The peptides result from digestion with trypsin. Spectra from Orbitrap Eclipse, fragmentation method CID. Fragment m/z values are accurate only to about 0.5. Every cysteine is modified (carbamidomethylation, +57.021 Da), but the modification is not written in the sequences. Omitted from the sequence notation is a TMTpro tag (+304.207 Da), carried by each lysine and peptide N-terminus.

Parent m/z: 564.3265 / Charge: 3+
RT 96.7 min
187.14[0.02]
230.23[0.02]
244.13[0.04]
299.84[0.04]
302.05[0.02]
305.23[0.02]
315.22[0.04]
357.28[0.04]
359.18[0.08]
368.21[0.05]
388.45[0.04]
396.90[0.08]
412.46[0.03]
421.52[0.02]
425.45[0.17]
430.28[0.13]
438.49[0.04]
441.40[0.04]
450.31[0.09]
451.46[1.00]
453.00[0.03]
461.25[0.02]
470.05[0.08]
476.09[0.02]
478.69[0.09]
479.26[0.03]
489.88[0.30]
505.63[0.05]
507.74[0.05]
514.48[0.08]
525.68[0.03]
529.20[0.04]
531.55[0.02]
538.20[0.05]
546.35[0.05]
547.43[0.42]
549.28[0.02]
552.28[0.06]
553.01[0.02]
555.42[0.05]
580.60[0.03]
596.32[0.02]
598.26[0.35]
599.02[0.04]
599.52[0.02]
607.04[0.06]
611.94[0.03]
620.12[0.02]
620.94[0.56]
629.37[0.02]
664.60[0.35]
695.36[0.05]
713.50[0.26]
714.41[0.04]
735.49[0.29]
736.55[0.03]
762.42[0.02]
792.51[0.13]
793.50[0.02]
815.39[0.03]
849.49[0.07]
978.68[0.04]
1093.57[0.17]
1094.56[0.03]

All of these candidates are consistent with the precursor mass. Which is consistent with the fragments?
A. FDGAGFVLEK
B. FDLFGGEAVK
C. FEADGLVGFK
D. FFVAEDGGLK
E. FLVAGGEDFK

E fits best. The counts of b and y ions that match are 7 for A, 3 for B, 6 for C, 7 for D and 16 for E.

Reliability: confident, 99%
What each peak is: 396.90 [b5++], 425.45 [b6++], 450.31 [y5++], 451.46 [y1], 478.69 [y6++], 489.88 [b7++], 514.48 [y7++], 547.43 [b8++], 598.26 [y2], 664.60 [b3], 695.36 [y3-H2O], 713.50 [y3], 714.41 [y3 isotope], 735.49 [b4], 736.55 [b4 isotope], 792.51 [b5], 793.50 [b5 isotope], 849.49 [b6], 978.68 [b7], 1093.57 [b8], 1094.56 [b8 isotope]